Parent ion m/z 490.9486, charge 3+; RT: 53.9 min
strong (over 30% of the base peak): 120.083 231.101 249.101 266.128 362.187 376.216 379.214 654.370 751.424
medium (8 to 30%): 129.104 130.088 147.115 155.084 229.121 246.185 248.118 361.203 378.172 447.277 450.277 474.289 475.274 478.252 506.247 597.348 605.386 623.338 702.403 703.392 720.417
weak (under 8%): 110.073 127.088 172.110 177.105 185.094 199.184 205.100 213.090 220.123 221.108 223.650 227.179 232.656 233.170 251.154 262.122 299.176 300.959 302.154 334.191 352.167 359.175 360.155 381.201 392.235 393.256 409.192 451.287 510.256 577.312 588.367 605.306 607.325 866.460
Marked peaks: {"immonium H": 110.073, "immonium F": 120.083, "internal-PG-CO": 127.088, "y1-H2O": 129.104, "y1-NH3": 130.088, "y1": 147.115, "internal-PG": 155.084, "internal-GF-CO": 177.105, "internal-DP-CO": 185.094, "internal-II-CO": 199.184, "internal-GF": 205.100, "internal-DP": 213.090, "internal-II": 227.179, "internal-LD": 229.121, "y2": 246.185, "b2-H2O": 248.118, "b2-NH3": 249.101, "internal-HI": 251.154, "internal-GFG": 262.122, "b2": 266.128, "y5^2+": 299.176, "internal-PGF": 302.154, "internal-PGFG": 359.175, "b3-H2O": 361.203, "b3-NH3": 362.187, "y7^2+": 376.216, "b3": 379.214, "y3": 393.256, "internal-GFGF": 409.192, "y4": 450.277, "b4-H2O": 474.289, "b4-NH3": 475.274, "internal-PGFGF": 506.247, "y5": 597.348, "b5": 605.386, "y6": 654.370, "b6-H2O": 702.403, "b6-NH3": 703.392, "b6": 720.417, "y7": 751.424, "y8": 866.460}
Assignment: QHIILDPGFGFVK
Chance of being right: 99%
Share of listed intensity explained: 82%
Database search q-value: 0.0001
Protein match: Dihydropteroate synthase (folP, A0A2X0SDD4)
Residues: 170-182

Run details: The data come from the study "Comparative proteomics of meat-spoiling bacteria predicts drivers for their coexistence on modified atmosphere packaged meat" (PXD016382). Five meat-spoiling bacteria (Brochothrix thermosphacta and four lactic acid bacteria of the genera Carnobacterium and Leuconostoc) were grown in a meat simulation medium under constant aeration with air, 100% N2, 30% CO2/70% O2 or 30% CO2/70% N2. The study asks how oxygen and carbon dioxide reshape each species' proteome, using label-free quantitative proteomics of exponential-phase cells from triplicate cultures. Peptides were generated by digestion with trypsin. The instrument in this experiment was Q Exactive HF-X; ions were fragmented by HCD.